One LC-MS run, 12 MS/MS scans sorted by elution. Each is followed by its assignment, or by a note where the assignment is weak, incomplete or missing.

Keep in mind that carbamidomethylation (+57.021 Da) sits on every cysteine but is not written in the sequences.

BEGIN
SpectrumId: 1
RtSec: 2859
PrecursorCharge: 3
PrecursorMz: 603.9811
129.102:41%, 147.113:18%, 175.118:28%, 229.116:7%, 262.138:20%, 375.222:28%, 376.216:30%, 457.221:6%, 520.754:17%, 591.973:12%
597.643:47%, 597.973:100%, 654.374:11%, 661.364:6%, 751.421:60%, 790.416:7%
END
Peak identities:
175.118  y1
654.374  y5
751.421  y6
376.216  y6++
661.364  y11++
790.416  y13++
520.754  b9-H2O++
597.643  prec-H2O+++
597.973  prec-NH3+++
Possible peptides:
1. QTEEAKQDKPGFFKR picked at isotope +1 - 90%
Molecular formula: C80H125N23O25
Bonds covered: 5 of 14
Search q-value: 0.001
Source protein: Tryptophan 2-monooxygenase (PP_4983, Q88D45)
Residues: 511-525
Measured neutral mass: 1808.921 Da (M+1 peak)

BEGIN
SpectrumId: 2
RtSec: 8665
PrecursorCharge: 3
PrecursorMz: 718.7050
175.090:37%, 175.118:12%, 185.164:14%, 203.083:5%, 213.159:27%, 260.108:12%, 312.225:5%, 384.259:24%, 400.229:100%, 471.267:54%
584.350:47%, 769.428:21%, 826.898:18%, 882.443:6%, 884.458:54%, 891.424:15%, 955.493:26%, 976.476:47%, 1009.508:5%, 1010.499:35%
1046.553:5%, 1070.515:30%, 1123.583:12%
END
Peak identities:
175.118  y1
400.229  y4
471.267  y5
584.350  y6
769.428  y8
884.458  y9
955.493  y10
1070.515  y11
384.259  b4
Possible peptides:
1. AAKLPDGFGNLDAN[Deamidated]GQLAPGAR - 90%
Molecular formula: C93H148N28O31
Mass error: +3.1 ppm
Bonds covered: 9 of 21
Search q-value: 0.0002
Source protein: Aldose-ketose isomerase (yihS, Q88P39)
Residues: 34-55
Measured neutral mass: 2153.093 Da

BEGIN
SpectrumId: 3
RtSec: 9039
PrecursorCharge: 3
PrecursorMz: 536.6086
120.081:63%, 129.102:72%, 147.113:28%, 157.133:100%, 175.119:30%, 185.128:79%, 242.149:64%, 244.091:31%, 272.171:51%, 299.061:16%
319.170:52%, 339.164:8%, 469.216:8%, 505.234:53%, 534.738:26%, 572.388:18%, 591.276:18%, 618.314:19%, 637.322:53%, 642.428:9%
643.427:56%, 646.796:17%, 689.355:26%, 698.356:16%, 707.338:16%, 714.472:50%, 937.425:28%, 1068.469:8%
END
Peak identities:
175.119  y1
272.171  y2
637.322  y5
937.425  y8
469.216  y8++
1068.469  y9
534.738  y9++
591.276  y10++
185.128  b2
646.796  y11-NH3++
157.133  a2
242.149  int LQ
244.091  int EN
Possible peptides:
1. ALLQLMGENPHMPR picked at isotope +1 - 95%
Molecular formula: C69H115N21O19S2
Bonds covered: 7 of 13
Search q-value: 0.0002
Source protein: Glutathione S-transferase (PP_0183, Q88RE7)
Residues: 186-199
Measured neutral mass: 1606.804 Da (M+1 peak)

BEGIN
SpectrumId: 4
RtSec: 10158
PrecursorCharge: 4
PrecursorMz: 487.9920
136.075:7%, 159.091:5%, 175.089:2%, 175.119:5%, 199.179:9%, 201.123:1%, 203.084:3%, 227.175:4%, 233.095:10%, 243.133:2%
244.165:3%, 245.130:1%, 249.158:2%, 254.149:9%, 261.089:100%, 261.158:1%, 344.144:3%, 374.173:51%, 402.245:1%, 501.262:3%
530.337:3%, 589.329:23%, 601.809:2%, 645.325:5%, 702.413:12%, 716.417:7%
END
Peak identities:
175.119  y1
402.245  y3
530.337  y4
716.417  y5
601.809  y9++
645.325  y10++
203.084  b2
175.089  a2
159.091  imm W
Possible peptides:
1. AMVEDLSDEEIWKLNR picked at isotope +1 - 90%
Molecular formula: C84H134N22O29S
Bonds covered: 7 of 15
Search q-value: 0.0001
Source protein: Pyruvate dehydrogenase E1 component (aceE, Q88QZ5)
Residues: 340-355
Measured neutral mass: 1947.939 Da (M+1 peak)

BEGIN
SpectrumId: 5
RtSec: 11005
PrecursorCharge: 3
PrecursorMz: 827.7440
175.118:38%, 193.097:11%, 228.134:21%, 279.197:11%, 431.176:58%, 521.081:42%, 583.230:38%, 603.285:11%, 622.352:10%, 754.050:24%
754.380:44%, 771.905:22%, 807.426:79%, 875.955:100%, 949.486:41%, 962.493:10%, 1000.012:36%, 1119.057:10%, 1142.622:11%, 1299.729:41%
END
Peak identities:
175.118  y1
279.197  y4++
622.352  y10++
771.905  y13++
807.426  y14++
875.955  y15++
949.486  y16++
1000.012  y17++
754.050  y20+++
193.097  a2
754.380  y20+++ iso1
Possible peptides:
1. GYGGFTFHASPDVTLEEDLIRR picked at isotope +1 - 90%
Molecular formula: C111H166N30O35
Bonds covered: 9 of 21
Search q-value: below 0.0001
Source protein: Multifunctional CCA protein (cca, Q88QU2)
Residues: 70-91
Measured neutral mass: 2480.210 Da (M+1 peak)

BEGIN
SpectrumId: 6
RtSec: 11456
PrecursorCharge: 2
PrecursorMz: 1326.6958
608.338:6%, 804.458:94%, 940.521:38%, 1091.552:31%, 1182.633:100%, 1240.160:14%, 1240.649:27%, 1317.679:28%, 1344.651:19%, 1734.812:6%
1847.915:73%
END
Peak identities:
608.338  y6
804.458  y8
1344.651  b12
1847.915  b16
1317.679  prec-NH3++
Possible peptides:
1. VINEFQRGEGVDYQVIPVFGVTGK picked at isotope +1 - 60%
Measured neutral mass: 2651.377 Da (M+1 peak)

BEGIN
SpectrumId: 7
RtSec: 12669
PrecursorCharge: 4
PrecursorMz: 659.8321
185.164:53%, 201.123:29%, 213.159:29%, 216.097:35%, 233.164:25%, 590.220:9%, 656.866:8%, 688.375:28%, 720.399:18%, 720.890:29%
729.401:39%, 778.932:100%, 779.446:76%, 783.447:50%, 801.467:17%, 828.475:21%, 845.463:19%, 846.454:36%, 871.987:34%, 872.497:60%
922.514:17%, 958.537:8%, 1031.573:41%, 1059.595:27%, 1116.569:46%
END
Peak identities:
846.454  y8
1031.573  y10
729.401  y14++
778.932  y15++
828.475  y16++
871.987  y17++
922.514  y18++
216.097  b2
590.220  b5
201.123  y2-NH3
656.866  y13-NH3++
720.399  y14-H2O++
720.890  y14-NH3++
872.497  y17++ iso1
Possible peptides:
1. SQQMDMATSVVQQAVGKTEVELGAK picked at isotope +1 - 90%
Molecular formula: C109H187N31O40S2
Bonds covered: 9 of 24
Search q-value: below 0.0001
Source protein: Pyrroloquinoline quinone biosynthesis protein PqqE (PP_0367, Q88QW7)
Residues: 70-94
Measured neutral mass: 2635.299 Da (M+1 peak)

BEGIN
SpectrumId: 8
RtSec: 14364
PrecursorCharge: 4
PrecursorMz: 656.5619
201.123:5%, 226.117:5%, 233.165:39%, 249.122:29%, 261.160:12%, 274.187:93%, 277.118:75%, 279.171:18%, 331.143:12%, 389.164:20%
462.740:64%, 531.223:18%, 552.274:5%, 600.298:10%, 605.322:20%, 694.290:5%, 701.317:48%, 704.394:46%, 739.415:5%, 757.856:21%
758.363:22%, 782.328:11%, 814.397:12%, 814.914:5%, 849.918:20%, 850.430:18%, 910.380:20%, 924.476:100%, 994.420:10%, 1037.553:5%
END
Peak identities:
274.187  y2
552.274  y4
782.328  y6
910.380  y7
701.317  y11++
757.856  y12++
814.397  y13++
849.918  y14++
331.143  b3
531.223  b5
694.290  b6
994.420  b9
758.363  y12++ iso1
Possible peptides:
1. CGIAEYTQALLSEFKQDDYDVR picked at isotope +2 - 99%
Molecular formula: C114H173N29O40S
Bonds covered: 11 of 21
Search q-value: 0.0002
Source protein: Mannosyltransferase (PP_1780, Q88LZ6)
Residues: 832-853
Measured neutral mass: 2622.218 Da (M+2 peak)

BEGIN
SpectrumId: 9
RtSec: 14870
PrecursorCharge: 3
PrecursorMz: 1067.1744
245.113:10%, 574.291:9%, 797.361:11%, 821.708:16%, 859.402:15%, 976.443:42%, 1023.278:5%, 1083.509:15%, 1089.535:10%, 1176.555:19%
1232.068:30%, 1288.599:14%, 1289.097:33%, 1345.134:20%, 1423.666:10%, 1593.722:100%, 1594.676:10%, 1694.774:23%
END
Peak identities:
1423.666  y13
1083.509  y20++
1232.068  b23++
1288.599  b24++
1345.134  b25++
1289.097  b24++ iso1
Possible peptides:
1. GEGPQIHADKREDVVSGQDDVDDLLSSLGF picked at isotope +1 - 60%
Measured neutral mass: 3198.501 Da (M+1 peak)

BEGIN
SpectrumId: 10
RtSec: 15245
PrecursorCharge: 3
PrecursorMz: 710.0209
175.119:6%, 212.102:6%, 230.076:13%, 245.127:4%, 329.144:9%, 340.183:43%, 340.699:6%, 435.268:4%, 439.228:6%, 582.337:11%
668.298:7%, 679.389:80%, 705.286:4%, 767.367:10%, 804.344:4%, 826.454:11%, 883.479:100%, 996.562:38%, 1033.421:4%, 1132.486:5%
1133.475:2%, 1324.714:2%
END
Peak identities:
175.119  y1
435.268  y3
582.337  y4
679.389  y5
826.454  y6
883.479  y7
996.562  y8
1324.714  y11
705.286  b6
804.344  b7
1033.421  b9
1132.486  b10
212.102  int PN
230.076  int N[Deamidated]N
245.127  int FP
329.144  int VN[Deamidated]N
439.228  int PNQV
668.298  int PNQVN[Deamidated]N
Possible peptides:
1. SDYPNQVN[Deamidated]NVLGFPFIFR - 45%
2. SDYPNQVNN[Deamidated]VLGFPFIFR - 40%
3. SDYPN[Deamidated]QVNNVLGFPFIFR - 10%
Source protein: NADP-dependent malic enzyme (maeB, Q88CU5)
Residues: 309-326
Measured neutral mass: 2127.041 Da

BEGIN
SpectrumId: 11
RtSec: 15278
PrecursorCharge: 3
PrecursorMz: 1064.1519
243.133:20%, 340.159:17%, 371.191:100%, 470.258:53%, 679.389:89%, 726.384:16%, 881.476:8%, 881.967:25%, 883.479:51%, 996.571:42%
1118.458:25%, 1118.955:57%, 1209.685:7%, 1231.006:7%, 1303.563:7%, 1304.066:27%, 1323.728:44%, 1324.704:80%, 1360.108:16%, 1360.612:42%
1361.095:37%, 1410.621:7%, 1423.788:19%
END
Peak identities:
726.384  y6
1118.458  y19++
1303.563  y22++
1360.108  y23++
243.133  b2
371.191  b3
470.258  b4
1118.955  y19++ iso1
1304.066  y22++ iso1
1360.612  y23++ iso1
Possible peptides:
1. IEQVIEQISGFMFHNNCENGDFGLFDK picked at isotope +2 - 45%
2. IEQVIEQISGFMFHNNCEN[Deamidated]GDFGLFDK picked at isotope +1 - 5%
Measured neutral mass: 3189.434 Da (M+2 peak)

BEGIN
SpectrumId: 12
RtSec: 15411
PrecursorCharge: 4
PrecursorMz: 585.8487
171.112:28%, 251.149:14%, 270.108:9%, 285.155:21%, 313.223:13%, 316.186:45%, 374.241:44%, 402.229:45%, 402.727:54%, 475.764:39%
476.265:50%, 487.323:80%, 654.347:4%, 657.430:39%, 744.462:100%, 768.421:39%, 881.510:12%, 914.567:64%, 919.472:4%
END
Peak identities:
374.241  y4
487.323  y5
657.430  y7
744.462  y8
914.567  y10
768.421  b8
881.510  b9
171.112  int VA
270.108  int PGD
285.155  int GLGG
Possible peptides:
1. VKPGDTVAIFGLGGIGLSAVIGAVK picked at isotope +1 - 90%
Molecular formula: C108H183N27O30
Bonds covered: 7 of 24
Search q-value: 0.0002
Source protein: S-(hydroxymethyl)glutathione dehydrogenase (frmA, Q88MF5)
Residues: 186-210
Measured neutral mass: 2339.366 Da (M+1 peak)

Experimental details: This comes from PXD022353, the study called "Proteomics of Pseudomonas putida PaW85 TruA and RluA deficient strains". Sample: Pseudomonas putida KT2440. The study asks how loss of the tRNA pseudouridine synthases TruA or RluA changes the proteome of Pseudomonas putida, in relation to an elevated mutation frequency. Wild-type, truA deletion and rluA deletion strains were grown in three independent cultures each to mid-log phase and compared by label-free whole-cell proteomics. The sample: strain: PaW85 (KT2440 isogenic); material: whole cells; genotype: rluA deletion; medium: M9 glucose + casamino acids; time: mid-log phase. The protease used was trypsin. Note that the instrument was LTQ Orbitrap XL.